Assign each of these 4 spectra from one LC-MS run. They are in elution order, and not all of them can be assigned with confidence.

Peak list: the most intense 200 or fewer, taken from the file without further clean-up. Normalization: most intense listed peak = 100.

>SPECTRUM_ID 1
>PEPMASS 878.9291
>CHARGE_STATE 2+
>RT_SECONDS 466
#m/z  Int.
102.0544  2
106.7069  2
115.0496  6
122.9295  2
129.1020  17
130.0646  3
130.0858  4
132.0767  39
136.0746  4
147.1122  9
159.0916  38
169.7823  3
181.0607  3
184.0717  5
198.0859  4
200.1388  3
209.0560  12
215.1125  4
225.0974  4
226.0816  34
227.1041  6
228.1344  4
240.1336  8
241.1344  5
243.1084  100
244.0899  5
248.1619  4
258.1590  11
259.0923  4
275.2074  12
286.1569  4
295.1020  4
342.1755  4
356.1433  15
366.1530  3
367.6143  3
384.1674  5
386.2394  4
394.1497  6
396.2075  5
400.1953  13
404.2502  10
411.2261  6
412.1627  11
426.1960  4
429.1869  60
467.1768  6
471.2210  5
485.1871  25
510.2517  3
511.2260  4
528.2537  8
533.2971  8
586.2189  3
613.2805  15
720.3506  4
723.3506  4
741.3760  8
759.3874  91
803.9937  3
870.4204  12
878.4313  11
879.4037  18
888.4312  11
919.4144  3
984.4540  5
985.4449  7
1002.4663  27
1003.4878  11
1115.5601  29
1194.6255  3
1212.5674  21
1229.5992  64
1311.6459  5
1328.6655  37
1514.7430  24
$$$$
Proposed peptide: NQWVNLNEPEEEKK 0.99
Fragment ions: immonium E at 102.05; y1-18 at 129.10; y1-17 at 130.09; y1 at 147.11; immonium W at 159.09; int. NL-28 at 200.14; a2 at 215.11; b2-18 at 225.10; b2-17 at 226.08; int. EP at 227.10; int. NL at 228.13; b2 at 243.11; int. WV-28 at 258.16; int. EE at 259.09; y2 at 275.21; int. WV at 286.16; int. NLN at 342.18; int. EPE at 356.14; y3-18 at 386.24; int. WVN at 400.20; y3 at 404.25; b3-17 at 412.16; b3 at 429.19; int. NLNE at 471.22; int. EPEE at 485.19; b4-17 at 511.23; b4 at 528.25; y4 at 533.30; int. PEEEK at 613.28; y6-18 at 741.38; y6 at 759.39; prec-17^2+ at 870.42; y7 at 888.43; y8-18 at 984.45; y8-17 at 985.44; y8 at 1002.47; y9 at 1115.56; y10-17 at 1212.57; y10 at 1229.60; y11-17 at 1311.65; y11 at 1328.67; y12 at 1514.74

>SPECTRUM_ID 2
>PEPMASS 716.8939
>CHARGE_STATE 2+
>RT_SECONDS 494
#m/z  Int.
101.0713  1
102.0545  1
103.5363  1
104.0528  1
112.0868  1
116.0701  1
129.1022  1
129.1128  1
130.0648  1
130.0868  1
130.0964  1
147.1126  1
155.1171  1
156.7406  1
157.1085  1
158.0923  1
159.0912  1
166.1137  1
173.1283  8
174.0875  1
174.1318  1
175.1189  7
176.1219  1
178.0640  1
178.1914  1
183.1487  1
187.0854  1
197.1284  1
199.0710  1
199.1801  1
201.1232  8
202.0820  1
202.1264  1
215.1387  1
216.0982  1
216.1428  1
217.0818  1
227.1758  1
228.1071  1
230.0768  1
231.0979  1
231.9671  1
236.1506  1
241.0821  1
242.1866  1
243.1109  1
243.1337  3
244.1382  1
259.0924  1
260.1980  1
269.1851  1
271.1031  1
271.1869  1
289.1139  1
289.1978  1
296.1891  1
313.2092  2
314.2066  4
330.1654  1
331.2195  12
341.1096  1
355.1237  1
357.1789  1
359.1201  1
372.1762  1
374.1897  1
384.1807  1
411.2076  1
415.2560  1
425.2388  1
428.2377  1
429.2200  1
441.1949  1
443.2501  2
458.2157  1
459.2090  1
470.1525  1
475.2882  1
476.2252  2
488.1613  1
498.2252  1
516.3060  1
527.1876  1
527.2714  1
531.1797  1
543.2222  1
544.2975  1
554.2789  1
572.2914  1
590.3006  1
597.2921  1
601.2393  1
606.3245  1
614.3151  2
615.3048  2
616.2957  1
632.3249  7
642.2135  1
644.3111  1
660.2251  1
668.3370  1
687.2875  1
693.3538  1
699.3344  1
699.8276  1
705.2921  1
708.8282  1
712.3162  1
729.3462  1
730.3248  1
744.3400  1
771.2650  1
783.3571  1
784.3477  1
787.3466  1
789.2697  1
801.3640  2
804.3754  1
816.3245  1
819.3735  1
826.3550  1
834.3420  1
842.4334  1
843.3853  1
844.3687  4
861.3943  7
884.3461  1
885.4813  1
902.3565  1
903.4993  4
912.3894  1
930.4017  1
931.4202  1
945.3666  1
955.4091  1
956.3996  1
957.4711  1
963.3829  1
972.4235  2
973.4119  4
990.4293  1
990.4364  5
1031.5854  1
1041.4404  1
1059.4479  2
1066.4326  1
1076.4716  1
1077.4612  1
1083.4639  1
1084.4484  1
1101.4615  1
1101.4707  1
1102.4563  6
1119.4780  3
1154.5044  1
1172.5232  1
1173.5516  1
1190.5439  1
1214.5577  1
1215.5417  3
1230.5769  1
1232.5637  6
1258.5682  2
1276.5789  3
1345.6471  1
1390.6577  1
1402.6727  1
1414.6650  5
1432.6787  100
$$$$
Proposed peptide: SNSLKPLSMSQLK 0.60
Fragment ions: immonium Q at 101.07; immonium M at 104.05; y1-18 at 129.10; y1-17 at 130.09; y1 at 147.11; a2 at 174.09; b2 at 202.08; y2-18 at 242.19; y2 at 260.20; b3-18 at 271.10; b3 at 289.11; b4-18 at 384.18; y8-18^2+ at 443.25; y4 at 475.29; y9^2+ at 516.31; y5 at 606.32; y6 at 693.35; y8-18 at 885.48; y8 at 903.50; y9 at 1031.59
Likely co-fragmented peptide: SLIEEGGDWDRR (2+, m/z 716.85): y1 at 175.12; b2 at 201.12; b3 at 314.21; y2 at 331.22; b5 at 572.29; y4 at 632.32; b8 at 801.36; y6 at 804.38; y7 at 861.39; y8 at 990.44; y9 at 1119.48; y10 at 1232.56; b11 at 1258.57; y11 at 1345.65

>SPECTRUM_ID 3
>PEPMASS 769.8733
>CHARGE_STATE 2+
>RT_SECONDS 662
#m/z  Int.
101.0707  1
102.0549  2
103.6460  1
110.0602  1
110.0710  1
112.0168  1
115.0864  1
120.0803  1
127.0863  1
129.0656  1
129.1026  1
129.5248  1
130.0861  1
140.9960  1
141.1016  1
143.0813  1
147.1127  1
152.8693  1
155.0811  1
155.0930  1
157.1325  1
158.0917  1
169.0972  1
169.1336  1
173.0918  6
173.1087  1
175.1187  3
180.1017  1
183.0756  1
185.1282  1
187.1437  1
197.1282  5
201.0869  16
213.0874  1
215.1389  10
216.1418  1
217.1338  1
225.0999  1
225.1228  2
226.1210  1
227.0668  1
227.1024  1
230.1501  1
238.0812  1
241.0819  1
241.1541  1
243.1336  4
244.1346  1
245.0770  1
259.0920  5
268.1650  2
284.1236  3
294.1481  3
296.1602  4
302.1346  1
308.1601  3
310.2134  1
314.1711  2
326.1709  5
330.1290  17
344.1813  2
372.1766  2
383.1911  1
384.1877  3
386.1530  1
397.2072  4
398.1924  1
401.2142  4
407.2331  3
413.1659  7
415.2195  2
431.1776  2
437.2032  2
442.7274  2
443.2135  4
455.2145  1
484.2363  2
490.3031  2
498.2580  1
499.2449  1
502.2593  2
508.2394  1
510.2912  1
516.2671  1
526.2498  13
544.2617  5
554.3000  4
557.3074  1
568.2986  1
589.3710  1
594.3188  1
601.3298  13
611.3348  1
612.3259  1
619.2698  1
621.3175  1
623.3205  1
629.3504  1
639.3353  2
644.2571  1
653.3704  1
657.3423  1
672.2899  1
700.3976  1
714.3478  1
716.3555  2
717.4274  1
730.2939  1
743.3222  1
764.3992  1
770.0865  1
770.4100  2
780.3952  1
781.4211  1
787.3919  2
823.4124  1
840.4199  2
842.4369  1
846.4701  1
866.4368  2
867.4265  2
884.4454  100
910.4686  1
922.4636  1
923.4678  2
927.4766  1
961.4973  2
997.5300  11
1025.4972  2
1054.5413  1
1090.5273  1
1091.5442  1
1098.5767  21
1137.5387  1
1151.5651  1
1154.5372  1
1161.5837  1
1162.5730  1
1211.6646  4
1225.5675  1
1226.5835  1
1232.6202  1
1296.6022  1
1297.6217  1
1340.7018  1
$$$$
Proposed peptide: ELAAEDEQVFLM[Oxidation]K 0.90
Fragment ions: immonium Q at 101.07; a1 at 102.05; immonium F at 120.08; y1-18 at 129.10; y1-17 at 130.09; y1 at 147.11; a2 at 215.14; a2 13C at 216.14; b2-18 at 225.12; y2-64 at 230.15; b2 at 243.13; b2 13C at 244.13; y2 at 294.15; b3-18 at 296.16; b3 at 314.17; y3 at 407.23; y4-64 at 490.30; y4 at 554.30; y5-64 at 589.37; y5 at 653.37; y6-64 at 717.43; y6-17 at 764.40; y6 at 781.42; y7-64 at 846.47; y7 at 910.47; y8-64 at 961.50; y8 at 1025.50; y9 at 1154.54; y10-64 at 1161.58; y10 at 1225.57; y11-64 at 1232.62; y11 at 1296.60

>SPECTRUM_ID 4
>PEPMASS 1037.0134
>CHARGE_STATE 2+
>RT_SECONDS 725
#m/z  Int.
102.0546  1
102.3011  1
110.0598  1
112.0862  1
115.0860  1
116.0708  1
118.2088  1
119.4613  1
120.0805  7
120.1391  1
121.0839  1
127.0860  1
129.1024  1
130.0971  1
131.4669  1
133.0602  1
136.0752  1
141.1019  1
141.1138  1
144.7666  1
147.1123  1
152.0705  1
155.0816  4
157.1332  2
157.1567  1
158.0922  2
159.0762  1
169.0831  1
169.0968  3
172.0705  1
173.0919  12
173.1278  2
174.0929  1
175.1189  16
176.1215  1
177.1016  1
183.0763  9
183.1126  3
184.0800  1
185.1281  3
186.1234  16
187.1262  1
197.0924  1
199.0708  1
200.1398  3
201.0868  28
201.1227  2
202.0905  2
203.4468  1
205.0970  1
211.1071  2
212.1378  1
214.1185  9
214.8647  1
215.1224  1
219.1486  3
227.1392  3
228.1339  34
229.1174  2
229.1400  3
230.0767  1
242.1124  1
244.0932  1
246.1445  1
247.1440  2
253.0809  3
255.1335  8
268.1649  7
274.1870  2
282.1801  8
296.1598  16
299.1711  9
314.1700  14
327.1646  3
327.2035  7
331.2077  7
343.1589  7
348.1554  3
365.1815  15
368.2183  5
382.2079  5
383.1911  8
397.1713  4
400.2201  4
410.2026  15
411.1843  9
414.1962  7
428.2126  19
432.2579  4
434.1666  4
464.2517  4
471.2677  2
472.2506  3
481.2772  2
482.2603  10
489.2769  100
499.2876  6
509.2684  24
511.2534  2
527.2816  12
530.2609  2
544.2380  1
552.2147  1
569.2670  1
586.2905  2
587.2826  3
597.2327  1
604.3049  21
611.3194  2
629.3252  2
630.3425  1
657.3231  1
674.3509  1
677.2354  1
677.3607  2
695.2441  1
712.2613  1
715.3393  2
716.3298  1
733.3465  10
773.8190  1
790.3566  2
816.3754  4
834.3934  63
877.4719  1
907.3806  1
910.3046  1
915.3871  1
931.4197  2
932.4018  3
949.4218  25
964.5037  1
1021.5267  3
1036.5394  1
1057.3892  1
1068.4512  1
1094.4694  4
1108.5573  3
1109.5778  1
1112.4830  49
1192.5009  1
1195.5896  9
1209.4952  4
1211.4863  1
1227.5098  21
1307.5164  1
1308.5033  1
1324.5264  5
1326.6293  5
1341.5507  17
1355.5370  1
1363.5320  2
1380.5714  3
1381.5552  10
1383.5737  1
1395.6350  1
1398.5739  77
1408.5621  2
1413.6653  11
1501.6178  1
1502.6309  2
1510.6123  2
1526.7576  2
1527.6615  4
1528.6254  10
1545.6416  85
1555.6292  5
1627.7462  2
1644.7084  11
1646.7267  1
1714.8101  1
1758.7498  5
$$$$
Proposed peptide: SLSASTLSMSSGSSLGSLASSR 0.85
Fragment ions: immonium R-17 at 112.09; y1-17 at 158.09; a2 at 173.13; y1 at 175.12; y1 13C at 176.12; b2-18 at 183.11; b2 at 201.12; b5-18 at 428.21; y7 at 677.36; y9 at 877.47; y10 at 964.50; y11 at 1021.53; y12 at 1108.56; y13 at 1195.59; y14 at 1326.63; y15 at 1413.67; y16 at 1526.76

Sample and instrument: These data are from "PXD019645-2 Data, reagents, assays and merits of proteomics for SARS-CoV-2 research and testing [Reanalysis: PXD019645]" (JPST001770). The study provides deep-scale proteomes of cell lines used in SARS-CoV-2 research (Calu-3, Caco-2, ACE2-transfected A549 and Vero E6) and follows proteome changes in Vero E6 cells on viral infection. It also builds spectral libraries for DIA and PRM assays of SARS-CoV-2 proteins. The peptides come from proteins digested with trypsin. Acquisition instrument: Orbitrap Fusion Lumos.